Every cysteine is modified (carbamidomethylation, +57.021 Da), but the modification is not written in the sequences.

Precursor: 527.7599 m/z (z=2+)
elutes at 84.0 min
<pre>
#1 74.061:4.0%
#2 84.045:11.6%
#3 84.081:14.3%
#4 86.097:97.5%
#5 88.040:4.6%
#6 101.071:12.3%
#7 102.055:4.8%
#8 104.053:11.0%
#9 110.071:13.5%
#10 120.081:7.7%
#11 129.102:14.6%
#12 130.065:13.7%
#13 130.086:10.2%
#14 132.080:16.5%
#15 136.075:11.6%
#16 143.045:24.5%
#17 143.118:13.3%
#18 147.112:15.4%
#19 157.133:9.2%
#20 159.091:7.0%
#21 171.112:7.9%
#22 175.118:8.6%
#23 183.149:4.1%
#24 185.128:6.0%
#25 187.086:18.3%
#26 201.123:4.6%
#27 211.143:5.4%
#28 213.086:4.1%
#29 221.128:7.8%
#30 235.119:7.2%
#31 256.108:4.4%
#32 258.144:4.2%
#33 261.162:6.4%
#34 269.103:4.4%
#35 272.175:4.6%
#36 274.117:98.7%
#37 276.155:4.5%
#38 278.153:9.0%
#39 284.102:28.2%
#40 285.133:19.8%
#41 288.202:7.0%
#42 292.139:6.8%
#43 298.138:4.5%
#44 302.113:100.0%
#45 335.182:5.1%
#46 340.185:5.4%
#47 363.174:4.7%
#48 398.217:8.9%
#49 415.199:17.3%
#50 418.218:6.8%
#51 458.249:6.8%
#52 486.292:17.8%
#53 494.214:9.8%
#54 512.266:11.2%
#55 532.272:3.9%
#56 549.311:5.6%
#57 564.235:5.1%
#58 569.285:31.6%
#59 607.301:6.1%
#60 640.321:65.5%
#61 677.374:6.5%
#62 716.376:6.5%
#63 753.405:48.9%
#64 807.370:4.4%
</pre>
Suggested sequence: DWLAGPHMK - 99%
Modified residues: none
Mass error: -1.3 ppm
Explained intensity: 58%
Species: Homo sapiens
Precursor neutral mass: 1053.505 Da
Stretches of unproven order: D1-W2, P6-H7
Annotated peaks: 302.113 [b2] | 274.117 [a2] | 86.097 [Imm-L/I] | 753.405 [y7] | 569.285 [y5] | 284.102 [b2-H2O] | 415.199 [b3] | 147.112 [y1] | 129.102 [y1-H2O] | 84.081 [Imm-K-NH3] | 110.071 [Imm-H] | 512.266 [y4] | 104.053 [Imm-M] | 130.086 [y1-NH3] | 157.133 [int LA-CO] | 278.153 [y2] | 235.119 [int PH] | 159.091 [Imm-W] | 292.139 [int GPH] | 185.128 [int LA] | 363.174 [int AGPH] | 88.040 [a1]

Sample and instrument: Source organism: Homo sapiens. Enzyme used for proteolysis: trypsin. Fragmented by HCD.